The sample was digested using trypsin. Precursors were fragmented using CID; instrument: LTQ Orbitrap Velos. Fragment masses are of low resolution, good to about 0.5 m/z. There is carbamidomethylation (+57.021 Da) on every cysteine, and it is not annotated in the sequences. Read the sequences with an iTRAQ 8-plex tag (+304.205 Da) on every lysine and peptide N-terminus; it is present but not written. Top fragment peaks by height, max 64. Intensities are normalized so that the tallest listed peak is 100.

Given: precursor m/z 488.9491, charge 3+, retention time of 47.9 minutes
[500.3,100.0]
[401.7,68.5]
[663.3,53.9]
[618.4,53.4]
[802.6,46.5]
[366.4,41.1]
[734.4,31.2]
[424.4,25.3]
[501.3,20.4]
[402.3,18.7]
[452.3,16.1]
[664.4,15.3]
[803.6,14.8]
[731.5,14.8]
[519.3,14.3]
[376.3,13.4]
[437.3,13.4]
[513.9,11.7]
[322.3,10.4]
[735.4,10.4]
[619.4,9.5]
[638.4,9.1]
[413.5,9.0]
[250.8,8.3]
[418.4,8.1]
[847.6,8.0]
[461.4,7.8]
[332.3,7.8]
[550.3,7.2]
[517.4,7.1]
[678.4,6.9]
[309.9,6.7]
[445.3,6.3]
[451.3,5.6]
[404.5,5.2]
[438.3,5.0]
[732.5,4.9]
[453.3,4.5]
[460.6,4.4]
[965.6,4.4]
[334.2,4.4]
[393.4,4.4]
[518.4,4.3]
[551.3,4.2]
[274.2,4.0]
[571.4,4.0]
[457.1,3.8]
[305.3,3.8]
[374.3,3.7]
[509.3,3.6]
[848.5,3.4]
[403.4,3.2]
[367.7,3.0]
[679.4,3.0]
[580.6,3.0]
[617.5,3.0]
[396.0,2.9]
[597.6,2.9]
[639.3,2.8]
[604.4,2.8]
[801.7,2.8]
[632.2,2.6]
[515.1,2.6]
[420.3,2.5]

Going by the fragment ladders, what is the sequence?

The neutral mass calculated from the precursor m/z 488.9491 and charge 3+ is 1463.825 Da.

With water plus a proton (19.018) as the starting point, the y ladder from the C-terminus reads:
y2 274.2: +255.2 = possibly R + V
y4 500.3: +226.1 = possibly E + P, or L/I + L/I
y5 663.3: +163.0 = Y
y6 734.4: +71.1 = A
y7 847.6: +113.2 = L/I
Going from the last y ion to the whole peptide (MH+): 617.2 = an unread stretch

b ladder, starting at 1.007 for a proton, read from the N-terminus:
b1 420.3: +419.3 = D with the terminal +304.21
b2 519.3: +99.0 = V
b3 618.4: +99.1 = V
b4 731.5: +113.1 = L/I
b5 802.6: +71.1 = A
b6 965.6: +163.0 = Y

These steps get as far as DVVLAY[226.1][255.2], leaving the gaps open. Mass does not tell L from I, so L stands for either.

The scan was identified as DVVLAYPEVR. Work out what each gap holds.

The gap of 226.1 is PE, calculated 226.095.
The gap of 255.2 is VR, calculated 255.170.
Peptide mass: 1463.829 Da (calculated).

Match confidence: 0.99
Explained peaks:
250.8 y4^2
274.2 y2
332.3 y5^2
366.4 b4^2
367.7 y6^2
401.7 b5^2
420.3 b1
424.4 y7^2
500.3 y4
519.3 b2
618.4 b3
619.4 b3+i
663.3 y5
664.4 y5+i
731.5 b4
732.5 b4+i
734.4 y6
735.4 y6+i
802.6 b5
803.6 b5+i
847.6 y7
848.5 y7+i
965.6 b6